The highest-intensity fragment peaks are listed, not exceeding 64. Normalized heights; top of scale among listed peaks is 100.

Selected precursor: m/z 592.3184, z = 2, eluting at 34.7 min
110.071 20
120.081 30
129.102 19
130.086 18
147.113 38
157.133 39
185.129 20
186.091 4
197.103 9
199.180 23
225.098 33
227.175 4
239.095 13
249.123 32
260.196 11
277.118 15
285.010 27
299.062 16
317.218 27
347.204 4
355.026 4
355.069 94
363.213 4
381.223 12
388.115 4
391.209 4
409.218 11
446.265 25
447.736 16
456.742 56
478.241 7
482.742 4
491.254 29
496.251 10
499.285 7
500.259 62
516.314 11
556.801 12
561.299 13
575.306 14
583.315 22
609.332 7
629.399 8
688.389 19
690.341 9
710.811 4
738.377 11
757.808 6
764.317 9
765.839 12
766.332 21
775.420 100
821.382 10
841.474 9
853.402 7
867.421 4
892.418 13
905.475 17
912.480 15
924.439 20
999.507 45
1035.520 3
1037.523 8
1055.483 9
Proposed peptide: ALSHSIEEGLK
Assignment confidence: confident
Lower-ranked matches: none found
Chemical formula: C51H86N14O18; Theoretical neutral mass: 1182.6245 Da; Precursor mass error: -1.9 ppm; Cleavages seen: 10 of 10; Species: Homo sapiens
Assignments: 110.071 is immonium H, 129.102 is y1-H2O, 130.086 is y1-NH3, 147.113 is y1, 157.133 is a2, 185.129 is b2, 197.103 is int. SH-CO, 225.098 is int. SH, 260.196 is y2, 317.218 is y3, 381.223 is a4, 391.209 is b4-H2O, 409.218 is b4, 446.265 is y4, 447.736 is y8-H2O++, 456.742 is y8++, 478.241 is b5-H2O, 491.254 is y9-H2O++, 496.251 is b5, 500.259 is y9++, 556.801 is y10++, 575.306 is y5, 583.315 is parent-H2O++, 609.332 is b6, 688.389 is y6, 738.377 is b7, 775.420 is y7, 867.421 is b8, 912.480 is y8, 924.439 is b9, 999.507 is y9, 1037.523 is b10

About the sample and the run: This one is from Homo sapiens. How were the ions fragmented? By HCD.